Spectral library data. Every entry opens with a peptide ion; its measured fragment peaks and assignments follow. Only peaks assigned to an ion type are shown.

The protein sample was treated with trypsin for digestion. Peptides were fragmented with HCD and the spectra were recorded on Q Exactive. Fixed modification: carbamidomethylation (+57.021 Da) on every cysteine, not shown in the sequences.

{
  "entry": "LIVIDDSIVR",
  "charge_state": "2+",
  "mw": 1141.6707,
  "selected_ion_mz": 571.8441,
  "mz_array": [86.097, 199.181, 916.510, 227.175, 817.442, 704.357, 185.165, 326.244, 589.331, 175.119, 213.160, 474.303, 1029.586, 201.123, 158.093, 173.129, 183.113, 458.761],
  "intensity_array": [1.00, 0.92, 0.82, 0.68, 0.48, 0.40, 0.20, 0.16, 0.14, 0.12, 0.11, 0.09, 0.04, 0.04, 0.03, 0.03, 0.02, 0.02],
  "ann": ["immonium L/I", "a2", "y8", "b2", "y7", "y6", "int(IV-CO)", "b3", "y5", "y1", "int(IV)", "y4", "y9", "int(SI)", "y1-NH3", "int(SI-CO)", "int(SI-H2O)", "y8 2+"]
}
Estimated confidence: 99%

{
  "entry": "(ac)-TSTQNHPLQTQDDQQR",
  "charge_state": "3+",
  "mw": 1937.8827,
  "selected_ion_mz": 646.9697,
  "mz_array": [661.290, 890.398, 175.119, 898.423, 921.451, 795.871, 1228.591, 789.348, 431.238, 546.265, 854.900, 683.327, 213.087, 674.330, 314.134, 740.349, 303.178, 606.285, 461.230, 889.413],
  "intensity_array": [1.00, 1.00, 0.95, 0.70, 0.59, 0.47, 0.46, 0.44, 0.38, 0.38, 0.33, 0.31, 0.30, 0.29, 0.28, 0.27, 0.25, 0.22, 0.22, 0.21],
  "ann": ["y5", "y7", "y1", "y15 2+", "b8", "y13-NH3 2+", "y10", "y6", "y3", "y4", "y14 2+", "y11 2+", "b2-H2O", "y11-H2O 2+", "b3-H2O", "y12 2+", "y2", "y10-NH3 2+", "b8 2+", "y15-H2O 2+"]
}
Estimated confidence: 99%

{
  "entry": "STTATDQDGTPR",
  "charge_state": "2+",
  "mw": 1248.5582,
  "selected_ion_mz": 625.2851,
  "mz_array": [889.401, 522.242, 272.125, 788.353, 960.439, 272.171, 1061.486, 430.242, 673.327, 189.087, 343.162, 161.092, 173.092, 545.268, 145.097, 171.076, 616.282, 531.249, 445.206, 290.135, 175.120, 471.718, 373.219, 444.211, 361.172, 1043.475, 256.128, 942.427, 656.301, 436.199, 274.140, 871.393, 101.072, 462.220, 255.145, 155.081, 480.725],
  "intensity_array": [1.00, 0.75, 0.67, 0.57, 0.56, 0.41, 0.41, 0.35, 0.34, 0.33, 0.29, 0.27, 0.25, 0.24, 0.20, 0.19, 0.15, 0.11, 0.11, 0.10, 0.08, 0.07, 0.07, 0.07, 0.07, 0.07, 0.07, 0.06, 0.06, 0.06, 0.06, 0.06, 0.06, 0.05, 0.05, 0.04, 0.04],
  "ann": ["y8", "y10-H2O 2+", "b3-H2O", "y7", "y9", "y2", "y10", "y4", "y6", "b2", "b4-H2O", "a2", "int(TA)", "y5", "int(TA-CO)", "b2-H2O", "parent-H2O 2+", "y10 2+", "y8 2+", "b3", "y1", "y9-H2O 2+", "y3", "b5-H2O", "b4", "y10-H2O", "int(GTP)", "y9-H2O", "y6-NH3", "y8-H2O 2+", "int(TTA)", "y8-H2O", "immonium Q", "b5", "y2-NH3", "int(TA-H2O)", "y9 2+"]
}
Estimated confidence: 99%

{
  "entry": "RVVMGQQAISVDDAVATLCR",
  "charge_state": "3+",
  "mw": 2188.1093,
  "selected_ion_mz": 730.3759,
  "mz_array": [620.320, 870.464, 1206.581, 1020.479, 175.119, 983.549, 435.735, 719.390, 549.282, 400.218, 905.453, 671.367, 486.288, 355.244, 1119.550, 1052.572, 526.791],
  "intensity_array": [1.00, 0.67, 0.63, 0.59, 0.57, 0.52, 0.49, 0.49, 0.42, 0.35, 0.35, 0.24, 0.22, 0.20, 0.19, 0.18, 0.18],
  "ann": ["y5", "b8", "y11", "y9", "y1", "b9", "b8 2+", "y6", "y4", "b7 2+", "y8", "b6", "b4", "b3", "y10", "b10-H2O", "b10-H2O 2+"]
}
Estimated confidence: 99%